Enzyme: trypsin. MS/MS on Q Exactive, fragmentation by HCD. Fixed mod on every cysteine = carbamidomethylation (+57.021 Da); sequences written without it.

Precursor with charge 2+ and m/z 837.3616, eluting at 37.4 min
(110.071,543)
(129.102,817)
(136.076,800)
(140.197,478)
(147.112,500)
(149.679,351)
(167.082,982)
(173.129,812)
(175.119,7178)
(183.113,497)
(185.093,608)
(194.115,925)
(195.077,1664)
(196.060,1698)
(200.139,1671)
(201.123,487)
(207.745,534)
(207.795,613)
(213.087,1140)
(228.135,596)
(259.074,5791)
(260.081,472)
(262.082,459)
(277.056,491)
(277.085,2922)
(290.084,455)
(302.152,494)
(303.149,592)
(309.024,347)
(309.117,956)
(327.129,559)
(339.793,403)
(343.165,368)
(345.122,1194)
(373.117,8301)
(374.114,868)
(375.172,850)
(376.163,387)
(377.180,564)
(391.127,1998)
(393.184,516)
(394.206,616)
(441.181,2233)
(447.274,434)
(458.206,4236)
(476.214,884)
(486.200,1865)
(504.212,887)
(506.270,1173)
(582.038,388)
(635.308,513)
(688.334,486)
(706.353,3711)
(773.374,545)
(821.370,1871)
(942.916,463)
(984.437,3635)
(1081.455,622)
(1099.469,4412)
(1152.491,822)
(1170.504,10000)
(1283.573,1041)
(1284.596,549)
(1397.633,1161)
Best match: EM[+15.9949]NIADYDAELW[+31.9898]R
Certainty: 0.90
Other candidates: none in contention
Mods: oxidation on M2 and dioxidation on W12; Calculated monoisotopic mass: 1672.7039 Da; Precursor error: +2.8 ppm; Backbone bonds with an ion: 11 of 12; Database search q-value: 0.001; Order taken from the database: E1-M2
Fragment annotation:
136.08  Y immonium
175.12  y1
200.14  int NI-28
213.09  b2-64
228.14  int NI
259.07  b2-18
277.09  b2
327.13  b3-64
373.12  b3-18
376.16  y2-17
391.13  b3
393.18  y2
476.21  a4
486.20  b4-18
504.21  b4
506.27  y3
635.31  y4
688.33  y5-18
706.35  y5
821.37  y6
984.44  y7
1081.46  y8-18
1099.47  y8
1152.49  y9-18
1170.50  y9
1283.57  y10
1397.63  y11